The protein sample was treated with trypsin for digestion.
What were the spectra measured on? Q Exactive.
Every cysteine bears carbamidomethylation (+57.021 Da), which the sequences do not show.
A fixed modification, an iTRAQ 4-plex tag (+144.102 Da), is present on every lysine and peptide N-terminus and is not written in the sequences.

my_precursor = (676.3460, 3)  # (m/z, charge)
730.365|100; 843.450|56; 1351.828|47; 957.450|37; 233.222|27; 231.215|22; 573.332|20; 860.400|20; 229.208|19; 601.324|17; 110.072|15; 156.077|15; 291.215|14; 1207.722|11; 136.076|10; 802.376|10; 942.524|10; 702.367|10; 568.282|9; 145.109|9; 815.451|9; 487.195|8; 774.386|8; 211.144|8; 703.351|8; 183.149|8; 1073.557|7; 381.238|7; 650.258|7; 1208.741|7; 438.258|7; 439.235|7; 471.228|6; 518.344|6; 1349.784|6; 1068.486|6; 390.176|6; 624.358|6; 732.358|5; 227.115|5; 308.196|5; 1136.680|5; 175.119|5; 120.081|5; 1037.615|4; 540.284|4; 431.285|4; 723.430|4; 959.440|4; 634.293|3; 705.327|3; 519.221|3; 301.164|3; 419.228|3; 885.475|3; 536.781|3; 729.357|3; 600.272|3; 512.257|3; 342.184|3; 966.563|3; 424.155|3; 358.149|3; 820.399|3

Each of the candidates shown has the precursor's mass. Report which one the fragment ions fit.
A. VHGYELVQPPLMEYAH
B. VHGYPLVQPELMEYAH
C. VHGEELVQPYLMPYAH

A: VHGYELVQPPLMEYAH. Matched b and y fragment ions: 14 for A, 9 for B and 5 for C.

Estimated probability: 0.99
Fragment annotation:
  110.072 immonium H
  136.076 immonium Y
  145.109 intact tag
  156.077 y1
  183.149 int(PL-CO)
  211.144 int(PL)
  227.115 y2
  301.164 b4²⁺
  308.196 int(PPL)
  342.184 int(PLM)
  358.149 int(HGY)
  381.238 b2
  390.176 y3
  424.155 int(MEY)
  438.258 b3
  439.235 int(PPLM)
  471.228 int(PLME)
  487.195 int(HGYE)
  519.221 y4
  568.282 int(PPLME)
  573.332 a4
  601.324 b4
  634.293 int(PLMEY)
  650.258 y5
  702.367 a5
  705.327 int(PLMEYA)
  730.365 b5
  815.451 a6
  843.450 b6
  860.400 y7
  942.524 b7
  957.450 y8
  1068.486 y9-NH3